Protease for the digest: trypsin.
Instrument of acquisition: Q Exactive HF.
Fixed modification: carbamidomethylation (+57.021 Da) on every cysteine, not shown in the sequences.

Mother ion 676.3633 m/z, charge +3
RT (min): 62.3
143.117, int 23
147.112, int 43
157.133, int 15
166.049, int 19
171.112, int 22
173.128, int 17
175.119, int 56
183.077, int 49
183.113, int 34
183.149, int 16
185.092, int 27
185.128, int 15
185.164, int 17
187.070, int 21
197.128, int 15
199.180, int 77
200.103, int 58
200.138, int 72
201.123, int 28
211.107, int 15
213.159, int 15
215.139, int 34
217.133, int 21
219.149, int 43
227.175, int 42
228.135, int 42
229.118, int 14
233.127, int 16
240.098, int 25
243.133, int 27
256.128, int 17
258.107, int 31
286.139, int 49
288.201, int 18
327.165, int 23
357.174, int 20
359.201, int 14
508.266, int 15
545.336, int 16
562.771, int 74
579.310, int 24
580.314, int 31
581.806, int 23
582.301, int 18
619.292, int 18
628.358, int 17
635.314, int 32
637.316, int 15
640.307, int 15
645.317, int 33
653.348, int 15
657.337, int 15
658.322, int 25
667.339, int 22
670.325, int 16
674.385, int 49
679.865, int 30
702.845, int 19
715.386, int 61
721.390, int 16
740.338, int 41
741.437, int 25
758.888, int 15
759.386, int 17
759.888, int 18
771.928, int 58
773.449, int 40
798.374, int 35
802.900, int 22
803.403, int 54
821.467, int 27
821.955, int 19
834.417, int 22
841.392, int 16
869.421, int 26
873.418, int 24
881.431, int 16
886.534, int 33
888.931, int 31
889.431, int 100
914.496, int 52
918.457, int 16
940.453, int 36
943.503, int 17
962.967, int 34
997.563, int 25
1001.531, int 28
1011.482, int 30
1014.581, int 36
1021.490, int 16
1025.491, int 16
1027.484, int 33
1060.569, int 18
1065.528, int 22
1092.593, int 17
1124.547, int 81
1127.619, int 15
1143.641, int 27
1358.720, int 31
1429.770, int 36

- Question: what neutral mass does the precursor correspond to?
  Mass (neutral) 2026.068 Da, computed as (m/z − 1.00728) × 3.

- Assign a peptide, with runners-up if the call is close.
  AQGEVIASQEQLVEELRK
Assignment confidence: very high, 99%

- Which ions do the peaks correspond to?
  m/z 147.112: y1+
m/z 183.077: b2-NH3+
m/z 200.103: b2+
m/z 200.138: y3-NH3++
m/z 240.098: b3-NH3+
m/z 286.139: internal-GEV
m/z 545.336: y4+
m/z 580.314: b6-H2O+
m/z 674.385: y5+
m/z 679.865: y11++
m/z 715.386: y12++
m/z 771.928: y13++
m/z 773.449: y6+
m/z 821.467: y14++
m/z 886.534: y7+
m/z 914.496: y16++
m/z 997.563: y8-NH3+
m/z 1014.581: y8+
m/z 1143.641: y9+
m/z 1358.720: y11+
m/z 1429.770: y12+

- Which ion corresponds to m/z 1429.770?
  You are looking at y12+ at m/z 1429.770, which corresponds to the last 12 residues (ASQEQLVEELRK), charge 1+.

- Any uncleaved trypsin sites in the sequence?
  1, on the C-terminal side of R17.